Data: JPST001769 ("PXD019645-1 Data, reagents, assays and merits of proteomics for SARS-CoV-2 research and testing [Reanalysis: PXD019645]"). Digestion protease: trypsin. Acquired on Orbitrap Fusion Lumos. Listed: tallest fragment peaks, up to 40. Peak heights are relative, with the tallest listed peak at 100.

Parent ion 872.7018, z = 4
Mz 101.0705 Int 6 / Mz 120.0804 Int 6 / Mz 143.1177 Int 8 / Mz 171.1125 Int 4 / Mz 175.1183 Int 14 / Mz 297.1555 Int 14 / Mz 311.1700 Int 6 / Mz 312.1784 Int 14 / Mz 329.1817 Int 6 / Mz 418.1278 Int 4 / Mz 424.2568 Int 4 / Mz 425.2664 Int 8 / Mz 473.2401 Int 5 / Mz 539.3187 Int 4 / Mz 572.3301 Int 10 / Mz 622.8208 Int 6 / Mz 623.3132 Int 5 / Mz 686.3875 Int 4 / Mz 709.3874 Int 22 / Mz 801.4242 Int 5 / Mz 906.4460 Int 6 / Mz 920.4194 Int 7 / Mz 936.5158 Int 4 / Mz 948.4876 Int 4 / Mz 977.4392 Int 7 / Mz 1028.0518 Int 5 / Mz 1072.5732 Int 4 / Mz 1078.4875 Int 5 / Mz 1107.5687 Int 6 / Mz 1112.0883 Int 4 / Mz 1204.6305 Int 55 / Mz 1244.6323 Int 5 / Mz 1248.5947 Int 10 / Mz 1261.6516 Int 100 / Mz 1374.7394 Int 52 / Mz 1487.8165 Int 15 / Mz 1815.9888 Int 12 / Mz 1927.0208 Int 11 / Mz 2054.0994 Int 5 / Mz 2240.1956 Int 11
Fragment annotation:
175.1183	y(1) +R
312.1784	y(2) +H
425.2664	y(3) +I
572.3301	y(4) +F
709.3874	y(5) +H
936.5158	y(7) +NI
1107.5687	y(9) +GN
1204.6305	y(10) +P
1261.6516	y(11) +G
1374.7394	y(12) +L
1487.8165	y(13) +I
1815.9888	y(17)
2240.1956	y(21)
171.1125	b(2) +AV
329.1817	b(4) +TG
539.3187	b(6) +PL
686.3875	b(7) +F
801.4242	b(8) +D
948.4876	b(9) +F
1248.5947	b(12) +QGD
1244.6323	y(11)-NH3
622.8208	y(11)-NH3²⁺
1927.0208	y(18)-NH3
2054.0994	y(19)-H2O
1028.0518	y(19)-NH3²⁺
1112.0883	y(21)-NH3²⁺
311.1700	b(4)-H2O
143.1177	a(2)
297.1555	int PAQ
473.2401	int PLFD
101.0705	imm. Q
120.0804	imm. F
ID: AVTGPLFDFQGDPAQQGGTLILGPGNNIHFIHR, 99%
Calculated monoisotopic mass: 3486.7797 Da
Matched intensity: 91%
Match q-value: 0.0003
Observed mass: 3486.778 Da
Residues whose order the peaks leave open: A1-V2, T3-G4, P5-L6, Q10-D12, P13-Q16, G17-L20, G25-N26, N27-I28